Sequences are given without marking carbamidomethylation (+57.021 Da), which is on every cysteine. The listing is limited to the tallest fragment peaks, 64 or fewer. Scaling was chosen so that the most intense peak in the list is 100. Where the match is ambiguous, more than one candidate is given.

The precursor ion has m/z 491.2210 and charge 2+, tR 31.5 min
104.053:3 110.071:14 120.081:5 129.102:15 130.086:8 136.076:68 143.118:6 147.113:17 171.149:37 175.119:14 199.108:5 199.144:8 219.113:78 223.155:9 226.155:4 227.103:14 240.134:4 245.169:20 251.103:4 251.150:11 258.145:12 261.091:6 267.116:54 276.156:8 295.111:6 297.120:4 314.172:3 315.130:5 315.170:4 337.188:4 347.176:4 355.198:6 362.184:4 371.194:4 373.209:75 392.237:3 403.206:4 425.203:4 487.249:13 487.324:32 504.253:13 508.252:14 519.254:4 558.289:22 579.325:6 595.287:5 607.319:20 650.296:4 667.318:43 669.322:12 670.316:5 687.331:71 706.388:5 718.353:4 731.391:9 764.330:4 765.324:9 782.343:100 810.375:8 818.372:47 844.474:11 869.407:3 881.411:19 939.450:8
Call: YMEANPEK
Reliability: 0.99
Other contenders: none
Mods: none
Chemical formula: C42H64N10O15S
Precursor error: +0.1 ppm
Cleavages seen: 7 of 7
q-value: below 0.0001
Measured neutral mass: 980.427 Da
Annotated peaks:
104.053 3 imm M
110.071 14 n/a
120.081 5 n/a
129.102 15 y1-H2O
130.086 8 y1-NH3
136.076 68 imm Y
143.118 6 n/a
147.113 17 y1
171.149 37 n/a
175.119 14 n/a
199.108 5 PE-CO internal
199.144 8 n/a
219.113 78 n/a
223.155 9 n/a
226.155 4 n/a
227.103 14 PE internal
240.134 4 n/a
245.169 20 n/a
251.103 4 n/a
251.150 11 n/a
258.145 12 y2-H2O
261.091 6 ME internal
267.116 54 a2
276.156 8 y2
295.111 6 b2
297.120 4 EAN-H2O internal
314.172 3 n/a
315.130 5 EAN internal
315.170 4 n/a
337.188 4 n/a
347.176 4 n/a
355.198 6 y3-H2O
362.184 4 n/a
371.194 4 n/a
373.209 75 y3
392.237 3 n/a
403.206 4 n/a
425.203 4 n/a
487.249 13 y4
487.324 32 n/a
504.253 13 n/a
508.252 14 n/a
519.254 4 n/a
558.289 22 y5
579.325 6 n/a
595.287 5 n/a
607.319 20 n/a
650.296 4 n/a
667.318 43 n/a
669.322 12 y6-H2O
670.316 5 n/a
687.331 71 y6
706.388 5 n/a
718.353 4 n/a
731.391 9 n/a
764.330 4 n/a
765.324 9 n/a
782.343 100 n/a
810.375 8 n/a
818.372 47 y7
844.474 11 n/a
869.407 3 n/a
881.411 19 n/a
939.450 8 n/a
Likely interfering peptide: VVDYTNNR (2+), giving 175.119 [y1] | 199.144 [b2] | 314.172 [b3] | 403.206 [y3] | 504.253 [y4] | 667.318 [y5] | 782.343 [y6] | 881.411 [y7]

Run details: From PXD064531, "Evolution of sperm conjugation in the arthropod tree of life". Sample conditions: organism: Cuerna striata; material: spermatostyles (pooled from several males); extract: SDS-PAGE gel slice, in-gel tryptic digest; fraction: gel slice 2. The peptides result from digestion with trypsin. Instrument = Orbitrap Fusion Lumos.